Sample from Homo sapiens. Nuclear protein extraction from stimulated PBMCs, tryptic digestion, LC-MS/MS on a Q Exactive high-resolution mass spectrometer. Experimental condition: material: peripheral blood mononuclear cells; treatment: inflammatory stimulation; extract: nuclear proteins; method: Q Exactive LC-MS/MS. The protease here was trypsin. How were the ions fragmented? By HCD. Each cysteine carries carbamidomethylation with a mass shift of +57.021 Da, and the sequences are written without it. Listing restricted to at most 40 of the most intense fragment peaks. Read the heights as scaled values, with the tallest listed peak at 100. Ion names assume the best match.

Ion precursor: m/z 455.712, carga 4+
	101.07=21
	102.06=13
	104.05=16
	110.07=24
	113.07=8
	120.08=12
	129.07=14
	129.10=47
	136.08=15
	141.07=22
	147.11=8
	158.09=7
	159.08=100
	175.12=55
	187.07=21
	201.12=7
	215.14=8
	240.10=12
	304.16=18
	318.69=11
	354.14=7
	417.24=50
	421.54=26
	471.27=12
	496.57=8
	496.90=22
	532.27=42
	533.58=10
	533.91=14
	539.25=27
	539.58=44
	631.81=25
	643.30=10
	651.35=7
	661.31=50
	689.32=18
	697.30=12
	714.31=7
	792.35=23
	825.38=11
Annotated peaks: 175.12 is y1, 304.16 is y2, 417.24 is y3, 532.27 is y4, 661.31 is y5, 792.35 is y6, 631.81 is y10^2, 421.54 is y10^3, 689.32 is y11^2, 187.07 is b2, 158.09 is y1-17, 643.30 is y5-18, 159.08 is a2, 471.27 is internal-ARDK, 101.07 is Imm-Q, 102.06 is Imm-E, 104.05 is Imm-M
Call: DAQQDARDKMEDIER
Match confidence: near certain, 99%
Share of listed intensity explained: 58% | From protein: Structural maintenance of chromosomes protein 3 (SMC3, Q9UQE7) | Location: 258-272 | Neutral mass: 1818.819 Da